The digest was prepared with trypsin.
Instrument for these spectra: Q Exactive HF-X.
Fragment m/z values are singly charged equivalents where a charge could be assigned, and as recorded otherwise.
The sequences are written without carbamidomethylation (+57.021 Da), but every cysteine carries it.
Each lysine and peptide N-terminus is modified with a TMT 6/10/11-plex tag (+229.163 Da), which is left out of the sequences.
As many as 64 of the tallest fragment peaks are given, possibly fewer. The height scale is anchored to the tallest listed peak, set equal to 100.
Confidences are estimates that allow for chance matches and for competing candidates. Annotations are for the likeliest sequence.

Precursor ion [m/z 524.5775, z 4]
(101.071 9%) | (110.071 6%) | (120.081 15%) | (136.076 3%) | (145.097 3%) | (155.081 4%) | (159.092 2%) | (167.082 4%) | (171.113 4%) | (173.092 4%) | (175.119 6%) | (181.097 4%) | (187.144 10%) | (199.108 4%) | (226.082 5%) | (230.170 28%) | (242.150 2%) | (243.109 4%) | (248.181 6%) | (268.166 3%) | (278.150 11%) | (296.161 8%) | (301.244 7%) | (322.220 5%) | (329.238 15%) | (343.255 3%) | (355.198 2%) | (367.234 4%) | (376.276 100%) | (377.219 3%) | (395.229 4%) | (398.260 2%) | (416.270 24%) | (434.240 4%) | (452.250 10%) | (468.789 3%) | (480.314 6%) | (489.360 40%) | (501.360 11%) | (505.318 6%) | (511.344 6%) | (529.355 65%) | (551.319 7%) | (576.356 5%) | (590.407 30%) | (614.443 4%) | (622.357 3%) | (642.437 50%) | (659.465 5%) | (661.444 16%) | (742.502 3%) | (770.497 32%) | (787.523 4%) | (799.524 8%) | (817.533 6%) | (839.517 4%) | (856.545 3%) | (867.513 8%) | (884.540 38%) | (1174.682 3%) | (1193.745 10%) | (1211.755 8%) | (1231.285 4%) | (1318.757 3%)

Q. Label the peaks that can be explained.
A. y1 +K at 376.276, y2 +L at 489.360, y3 +T at 590.407, y4 +A at 661.444, y6 +GV at 817.533, y10 at 1211.755, b1 +V at 329.238, b2 +S at 416.270, b3 +L at 529.355, b4 +L at 642.437, b5 +Q at 770.497, b6 +N at 884.540, y4-H2O^2 at 322.220, y5-H2O at 742.502, y6-H2O at 799.524, y10-H2O at 1193.745, b2-H2O at 398.260, b3-H2O at 511.344, b6-NH3 at 867.513, b11-NH3 at 1318.757, a1 at 301.244, a3 at 501.360, a4 at 614.443, a6 at 856.545, int. AT-CO at 145.097, int. AT-H2O at 155.081, int. VA at 171.113, int. AT at 173.092, int. PT-H2O at 181.097, int. PT at 199.108, int. LQ at 242.150, int. QN at 243.109, int. PPT-H2O at 278.150, int. PPT at 296.161, int. PTVG at 355.198, int. PPTV at 395.229, int. PPTVG at 452.250, int. PPTVGV at 551.319, immonium Q at 101.071, whole tag at 230.170

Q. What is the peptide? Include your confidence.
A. VSLLQNPPTVGVATLK, firm

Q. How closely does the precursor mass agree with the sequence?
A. That is an error of -0.4 ppm, since the calculated m/z is 524.5777.

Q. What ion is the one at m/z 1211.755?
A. Peak at m/z 1211.755, assigned y10: the last 10 residues (PPTVGVATLK), charge 1+.

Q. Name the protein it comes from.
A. V-set and immunoglobulin domain-containing protein 2 (VSIG2, Q96IQ7), residues 92 to 107.

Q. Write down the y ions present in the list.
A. y1, y2, y3, y4, y6 and y10.